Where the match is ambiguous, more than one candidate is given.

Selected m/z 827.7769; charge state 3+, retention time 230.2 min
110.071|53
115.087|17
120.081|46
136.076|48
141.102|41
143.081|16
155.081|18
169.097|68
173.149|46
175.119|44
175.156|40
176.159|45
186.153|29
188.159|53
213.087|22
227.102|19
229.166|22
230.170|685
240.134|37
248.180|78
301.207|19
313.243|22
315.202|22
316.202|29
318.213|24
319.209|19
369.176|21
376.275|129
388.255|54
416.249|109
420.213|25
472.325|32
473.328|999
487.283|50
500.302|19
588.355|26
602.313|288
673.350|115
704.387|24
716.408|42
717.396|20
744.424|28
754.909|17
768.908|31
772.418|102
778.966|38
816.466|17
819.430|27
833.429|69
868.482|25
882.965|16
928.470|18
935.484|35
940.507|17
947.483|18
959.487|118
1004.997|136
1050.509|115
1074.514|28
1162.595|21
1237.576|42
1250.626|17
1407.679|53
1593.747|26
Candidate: (+229.16)-WADAVYDK(+229.16)EEVEDPK(+229.16)
Match confidence: very high, 99%
Backbone bonds with an ion: 14 of 14
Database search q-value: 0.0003
Precursor neutral mass: 2480.309 Da
Ion assignments:
mz,ion
473.328,y2
230.170,tag ion
602.313,b3
1004.997,b13++
376.275,y1
1050.509,b7
673.350,b4
416.249,b1
772.418,b5
833.429,b10++
388.255,a1
487.283,b2
136.076,imm. Y
716.408,y8++
935.484,b6
768.908,b9++
744.424,a5
588.355,y3
704.387,b8++
213.087,DP internal
717.396,y4
947.483,b12++
940.507,y12++
816.466,y5
882.965,b11++

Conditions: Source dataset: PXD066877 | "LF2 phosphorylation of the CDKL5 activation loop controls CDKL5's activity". The sample originates from Chlamydomonas reinhardtii. Sample details: method: TMT 6-plex, Q Exactive Plus. Proteolysis was carried out with trypsin. Method used for fragmentation: HCD.